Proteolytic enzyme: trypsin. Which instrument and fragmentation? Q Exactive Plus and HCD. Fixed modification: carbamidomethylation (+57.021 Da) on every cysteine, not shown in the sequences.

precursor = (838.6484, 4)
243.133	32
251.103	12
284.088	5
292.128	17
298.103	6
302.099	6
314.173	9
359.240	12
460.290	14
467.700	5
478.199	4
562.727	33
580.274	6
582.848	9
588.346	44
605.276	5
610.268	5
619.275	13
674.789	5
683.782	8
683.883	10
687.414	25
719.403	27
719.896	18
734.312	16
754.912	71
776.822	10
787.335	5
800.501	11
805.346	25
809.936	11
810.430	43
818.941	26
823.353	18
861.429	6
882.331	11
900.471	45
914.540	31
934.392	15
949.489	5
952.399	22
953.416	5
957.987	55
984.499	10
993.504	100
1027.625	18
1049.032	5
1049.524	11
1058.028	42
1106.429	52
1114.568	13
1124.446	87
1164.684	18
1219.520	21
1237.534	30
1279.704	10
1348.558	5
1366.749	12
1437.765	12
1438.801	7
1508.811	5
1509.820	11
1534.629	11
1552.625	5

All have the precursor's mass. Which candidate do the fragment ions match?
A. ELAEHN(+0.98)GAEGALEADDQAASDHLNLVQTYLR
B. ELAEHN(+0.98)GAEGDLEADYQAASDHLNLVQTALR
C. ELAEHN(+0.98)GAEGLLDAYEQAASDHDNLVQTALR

Answer: B

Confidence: probable, 95%
Explained peaks: 359.240 y3; 460.290 y4; 588.346 y5; 687.414 y6; 800.501 y7; 914.540 y8; 1027.625 y9; 1164.684 y10; 582.848 y10²⁺; 1279.704 y11; 1366.749 y12; 683.883 y12²⁺; 1437.765 y13; 719.403 y13²⁺; 1508.811 y14; 754.912 y14²⁺; 818.941 y15²⁺; 900.471 y16²⁺; 957.987 y17²⁺; 993.504 y18²⁺; 1058.028 y19²⁺; 1114.568 y20²⁺; 243.133 b2; 314.173 b3; 580.274 b5; 823.353 b8; 952.399 b9; 1124.446 b11; 562.727 b11²⁺; 1237.534 b12; 619.275 b12²⁺; 683.782 b13²⁺; 1552.625 b15; 776.822 b15²⁺; 1219.520 b23²⁺; 809.936 y15-H2O²⁺; 810.430 y15-NH3²⁺; 984.499 y18-H2O²⁺; 1049.032 y19-H2O²⁺; 1049.524 y19-NH3²⁺; 734.312 b7-H2O; 805.346 b8-H2O; 934.392 b9-H2O; 467.700 b9-H2O²⁺; 1106.429 b11-H2O; 610.268 b12-H2O²⁺; 1348.558 b13-H2O; 674.789 b13-H2O²⁺; 1534.629 b15-H2O; 284.088 internal EGD-H2O; 292.128 internal YQ; 302.099 internal EGD